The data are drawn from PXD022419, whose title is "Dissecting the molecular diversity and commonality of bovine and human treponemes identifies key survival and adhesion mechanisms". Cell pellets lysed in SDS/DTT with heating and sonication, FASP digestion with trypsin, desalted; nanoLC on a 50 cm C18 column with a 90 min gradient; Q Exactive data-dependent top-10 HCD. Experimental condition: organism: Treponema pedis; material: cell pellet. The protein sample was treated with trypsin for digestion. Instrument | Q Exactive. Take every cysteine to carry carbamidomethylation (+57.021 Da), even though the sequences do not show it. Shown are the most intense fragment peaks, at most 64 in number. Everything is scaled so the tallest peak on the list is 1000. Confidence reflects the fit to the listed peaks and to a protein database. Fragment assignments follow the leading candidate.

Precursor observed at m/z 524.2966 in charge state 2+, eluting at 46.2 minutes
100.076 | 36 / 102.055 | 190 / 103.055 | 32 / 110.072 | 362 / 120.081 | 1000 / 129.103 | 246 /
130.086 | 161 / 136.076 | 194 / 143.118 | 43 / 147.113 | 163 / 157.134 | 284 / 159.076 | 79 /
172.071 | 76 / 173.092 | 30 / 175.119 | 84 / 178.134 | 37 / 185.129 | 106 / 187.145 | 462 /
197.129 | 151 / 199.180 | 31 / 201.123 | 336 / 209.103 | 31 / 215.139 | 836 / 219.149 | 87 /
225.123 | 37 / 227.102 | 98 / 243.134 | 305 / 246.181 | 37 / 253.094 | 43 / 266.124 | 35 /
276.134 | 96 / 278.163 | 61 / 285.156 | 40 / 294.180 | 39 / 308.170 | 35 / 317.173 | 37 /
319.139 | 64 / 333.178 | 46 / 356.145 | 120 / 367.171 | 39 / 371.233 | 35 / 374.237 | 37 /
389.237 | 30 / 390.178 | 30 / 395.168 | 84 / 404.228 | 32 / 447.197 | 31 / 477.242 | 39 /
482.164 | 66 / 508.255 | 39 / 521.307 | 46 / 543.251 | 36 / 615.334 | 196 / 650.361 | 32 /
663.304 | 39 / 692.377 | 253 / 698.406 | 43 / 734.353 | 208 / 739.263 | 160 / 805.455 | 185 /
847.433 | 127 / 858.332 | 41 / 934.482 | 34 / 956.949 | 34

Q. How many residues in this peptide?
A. 9 residues.

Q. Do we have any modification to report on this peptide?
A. Nope.

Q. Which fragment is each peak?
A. 147.11 is y1, 246.18 is y2, 374.24 is y3, 521.31 is y4, 692.38 is y6, 805.46 is y7, 243.13 is b2, 129.10 is y1-H2O, 130.09 is y1-NH3, 225.12 is b2-H2O, 215.14 is a2, 285.16 is internal-IGN, 319.14 is internal-GNF, 390.18 is internal-NFQ, 447.20 is internal-GNFQ, 102.06 is imm(E), 120.08 is imm(F)

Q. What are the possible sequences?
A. {"LEIGNFQVK": 0.99}

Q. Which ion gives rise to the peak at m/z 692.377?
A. The ion at m/z 692.377 is y6, corresponding to the last 6 residues (GNFQVK), charge 1+.